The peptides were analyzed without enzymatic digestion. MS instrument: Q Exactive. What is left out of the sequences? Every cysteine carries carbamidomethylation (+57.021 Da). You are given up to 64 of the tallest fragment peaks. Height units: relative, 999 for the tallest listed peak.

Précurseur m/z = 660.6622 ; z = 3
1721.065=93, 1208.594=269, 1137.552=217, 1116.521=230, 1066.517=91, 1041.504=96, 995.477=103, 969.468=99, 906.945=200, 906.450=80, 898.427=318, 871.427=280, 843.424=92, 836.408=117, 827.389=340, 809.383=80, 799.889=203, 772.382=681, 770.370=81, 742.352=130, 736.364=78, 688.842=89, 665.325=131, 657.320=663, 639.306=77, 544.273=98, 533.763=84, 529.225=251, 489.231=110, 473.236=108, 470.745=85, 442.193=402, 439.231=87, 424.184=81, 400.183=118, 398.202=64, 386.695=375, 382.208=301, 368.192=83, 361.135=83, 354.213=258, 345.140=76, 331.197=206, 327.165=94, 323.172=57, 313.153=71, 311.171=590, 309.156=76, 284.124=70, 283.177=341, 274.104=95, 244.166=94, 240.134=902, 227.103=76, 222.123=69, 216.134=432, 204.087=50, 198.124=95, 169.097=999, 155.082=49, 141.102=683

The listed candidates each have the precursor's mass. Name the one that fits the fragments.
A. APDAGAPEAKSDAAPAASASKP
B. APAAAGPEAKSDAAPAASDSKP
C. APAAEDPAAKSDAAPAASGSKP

B (APAAAGPEAKSDAAPAASDSKP). Series b and y, matched ions: 6 for A, 20 for B and 6 for C.

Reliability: 99%
Fragment matches: a2 141.102, internal GP 155.082, b2 169.097, internal KS-H2O 198.124, internal KS 216.134, b3-H2O 222.123, internal PE 227.103, b3 240.134, y2 244.166, internal SDA 274.104, a4 283.177, internal GPE 284.124, b4 311.171, internal PAAS 327.165, y3 331.197, internal SDAA 345.140, a5 354.213, internal ASDS 361.135, internal PAAAG 368.192, b5 382.208, y8²⁺ 386.695, b6 439.231, internal PAASD 442.193, internal PAASDS 529.225, b12²⁺ 533.763, y7-H2O 657.320, b8 665.325, b16²⁺ 688.842, b9 736.364, y8 772.382, y17²⁺ 799.889, y9 843.424, y20²⁺ 906.450, b12 1066.517, y12 1116.521, b13 1137.552, b14 1208.594